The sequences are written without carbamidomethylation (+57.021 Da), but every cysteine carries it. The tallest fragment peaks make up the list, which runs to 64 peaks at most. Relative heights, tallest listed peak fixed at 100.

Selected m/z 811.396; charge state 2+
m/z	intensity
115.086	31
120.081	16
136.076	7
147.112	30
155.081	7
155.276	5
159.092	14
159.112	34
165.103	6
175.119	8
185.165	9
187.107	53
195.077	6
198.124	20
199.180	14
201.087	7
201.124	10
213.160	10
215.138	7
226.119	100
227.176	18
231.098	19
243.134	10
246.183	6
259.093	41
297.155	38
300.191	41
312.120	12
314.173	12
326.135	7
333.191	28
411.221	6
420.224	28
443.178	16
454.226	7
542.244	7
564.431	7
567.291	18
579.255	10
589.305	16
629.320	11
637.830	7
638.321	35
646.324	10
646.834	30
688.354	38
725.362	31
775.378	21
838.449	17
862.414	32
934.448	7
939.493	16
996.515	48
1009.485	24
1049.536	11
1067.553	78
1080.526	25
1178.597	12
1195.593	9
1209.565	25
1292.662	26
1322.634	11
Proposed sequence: EEAPQAGTLSAFSWK (confident, 99%)
Mods: none; Calculated mass: 1620.7784 Da; Share of listed intensity explained: 53%; Bond coverage: 11 of 14; Observed mass: 1620.777 Da
Assigned peaks:
| m/z | ion |
|---|---|
| 120.08 | F immonium |
| 147.11 | y1+ |
| 159.09 | W immonium |
| 198.12 | int(PQ-CO) |
| 201.09 | int(EA) |
| 201.12 | int(LS) |
| 215.14 | int(TL) |
| 226.12 | int(PQ) |
| 231.10 | a2+ |
| 259.09 | b2+ |
| 297.16 | int(APQ) |
| 312.12 | b3-H2O+ |
| 333.19 | y2+ |
| 420.22 | y3+ |
| 567.29 | y4+ |
| 589.31 | y11-H2O++ |
| 637.83 | y12-H2O++ |
| 646.83 | y12++ |
| 725.36 | y6+ |
| 838.45 | y7+ |
| 939.49 | y8+ |
| 996.52 | y9+ |
| 1049.54 | y10-H2O+ |
| 1067.55 | y10+ |
| 1292.66 | y12+ |

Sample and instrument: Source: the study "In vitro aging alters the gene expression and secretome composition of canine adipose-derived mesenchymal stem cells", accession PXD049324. Sampled organism(s): Canis lupus familiaris. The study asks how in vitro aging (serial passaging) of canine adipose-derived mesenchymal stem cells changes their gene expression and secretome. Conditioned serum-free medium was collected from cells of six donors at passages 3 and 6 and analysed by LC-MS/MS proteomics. Experimental condition: strain: adipose-derived mesenchymal stem cells; material: secretome (conditioned culture medium); health: healthy donor; medium: serum-free DMEM low glucose, 48 h; extract: TCA/deoxycholate protein precipitation, trypsin digest. enzyme=trypsin. Instrument used: Q Exactive Plus.